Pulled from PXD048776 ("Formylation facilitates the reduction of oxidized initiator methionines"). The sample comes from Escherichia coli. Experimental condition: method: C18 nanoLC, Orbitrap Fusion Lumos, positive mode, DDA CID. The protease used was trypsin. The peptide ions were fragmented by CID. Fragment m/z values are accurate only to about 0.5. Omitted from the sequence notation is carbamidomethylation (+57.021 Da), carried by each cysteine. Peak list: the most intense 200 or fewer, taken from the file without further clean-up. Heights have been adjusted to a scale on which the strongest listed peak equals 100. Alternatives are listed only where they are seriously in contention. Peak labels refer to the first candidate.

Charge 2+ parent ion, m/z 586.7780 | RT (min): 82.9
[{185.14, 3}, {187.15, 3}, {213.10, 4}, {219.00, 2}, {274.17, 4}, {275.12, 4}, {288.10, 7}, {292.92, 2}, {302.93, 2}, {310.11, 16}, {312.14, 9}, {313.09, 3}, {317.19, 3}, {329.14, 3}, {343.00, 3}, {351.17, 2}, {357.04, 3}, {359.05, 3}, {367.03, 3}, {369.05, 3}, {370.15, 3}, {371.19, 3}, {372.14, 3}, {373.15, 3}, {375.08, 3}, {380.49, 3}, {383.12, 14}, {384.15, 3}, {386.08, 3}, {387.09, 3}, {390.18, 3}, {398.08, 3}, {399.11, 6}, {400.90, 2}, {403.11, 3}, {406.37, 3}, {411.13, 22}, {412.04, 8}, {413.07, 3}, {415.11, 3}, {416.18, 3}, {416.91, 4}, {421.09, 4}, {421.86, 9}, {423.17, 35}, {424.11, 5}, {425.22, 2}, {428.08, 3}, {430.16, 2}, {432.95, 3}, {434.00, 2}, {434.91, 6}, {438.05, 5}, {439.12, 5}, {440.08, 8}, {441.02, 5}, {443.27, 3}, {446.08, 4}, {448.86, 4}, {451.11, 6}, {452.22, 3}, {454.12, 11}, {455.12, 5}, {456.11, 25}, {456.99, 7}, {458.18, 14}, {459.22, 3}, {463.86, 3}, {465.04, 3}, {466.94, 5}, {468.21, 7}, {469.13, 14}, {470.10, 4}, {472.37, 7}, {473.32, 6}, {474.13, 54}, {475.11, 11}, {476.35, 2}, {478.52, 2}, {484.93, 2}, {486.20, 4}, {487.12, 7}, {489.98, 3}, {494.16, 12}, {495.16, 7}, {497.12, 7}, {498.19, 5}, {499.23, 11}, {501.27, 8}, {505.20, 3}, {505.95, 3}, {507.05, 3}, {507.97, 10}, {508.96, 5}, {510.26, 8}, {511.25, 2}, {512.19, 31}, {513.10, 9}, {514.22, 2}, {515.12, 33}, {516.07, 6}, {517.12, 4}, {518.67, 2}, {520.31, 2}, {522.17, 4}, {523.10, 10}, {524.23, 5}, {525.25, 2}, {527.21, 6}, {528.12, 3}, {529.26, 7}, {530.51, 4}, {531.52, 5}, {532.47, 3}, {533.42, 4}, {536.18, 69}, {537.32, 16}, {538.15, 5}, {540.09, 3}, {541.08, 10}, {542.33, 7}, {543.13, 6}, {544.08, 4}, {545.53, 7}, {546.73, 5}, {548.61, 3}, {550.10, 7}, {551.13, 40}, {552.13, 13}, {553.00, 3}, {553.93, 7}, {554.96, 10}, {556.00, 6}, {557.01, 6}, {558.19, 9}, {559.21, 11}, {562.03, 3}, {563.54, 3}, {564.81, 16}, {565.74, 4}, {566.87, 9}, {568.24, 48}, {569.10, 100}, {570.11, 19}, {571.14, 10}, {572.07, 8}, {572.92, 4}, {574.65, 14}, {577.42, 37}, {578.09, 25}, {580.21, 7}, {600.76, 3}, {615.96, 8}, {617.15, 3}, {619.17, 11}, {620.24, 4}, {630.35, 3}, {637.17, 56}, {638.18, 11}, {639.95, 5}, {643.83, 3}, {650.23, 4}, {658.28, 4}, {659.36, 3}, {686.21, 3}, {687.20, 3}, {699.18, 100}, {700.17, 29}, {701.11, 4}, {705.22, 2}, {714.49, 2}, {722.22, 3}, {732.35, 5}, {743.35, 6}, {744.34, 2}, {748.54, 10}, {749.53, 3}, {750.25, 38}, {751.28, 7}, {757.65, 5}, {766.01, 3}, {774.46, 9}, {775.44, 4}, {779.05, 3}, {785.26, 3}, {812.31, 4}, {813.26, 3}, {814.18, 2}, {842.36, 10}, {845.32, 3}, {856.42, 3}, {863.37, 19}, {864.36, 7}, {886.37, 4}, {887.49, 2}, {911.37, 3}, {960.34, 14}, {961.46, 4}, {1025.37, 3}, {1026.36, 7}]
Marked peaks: 310.11 is y2 +M[+31.9898]Q | 423.17 is y3 +L | 536.18 is y4 +L | 699.18 is y5 +Y | 812.31 is y6 +I | 474.13 is b5 | 637.17 is b6 +Y | 750.25 is b7 +L | 863.37 is b8 +L | 1026.36 is b9 +M[+31.9898] | 343.00 is b4-H2O | 456.11 is b5-H2O | 619.17 is b6-H2O | 845.32 is b8-H2O | 577.42 is precursor-H2O^2 | 424.11 is y3 M+1 | 456.99 is b5-H2O M+1 | 475.11 is b5 M+1 | 537.32 is y4 M+1 | 620.24 is b6-H2O M+1 | 638.18 is b6 M+1 | 700.17 is y5 M+1 | 751.28 is b7 M+1 | 864.36 is b8 M+1
Candidate: GDSTIYLLM[+31.9898]Q (confidence 0.90)
Molecular formula: C50H81N11O19S | Calculated mass: 1171.5431 Da | Precursor mass error: -1.4 ppm | Bond coverage: 6 of 9 | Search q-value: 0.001 | Protein: Periplasmic serine endoprotease DegP (degP, P0C0V1) | Residues: 465-474 | Organism: Escherichia coli | Order taken from the database: G1-T4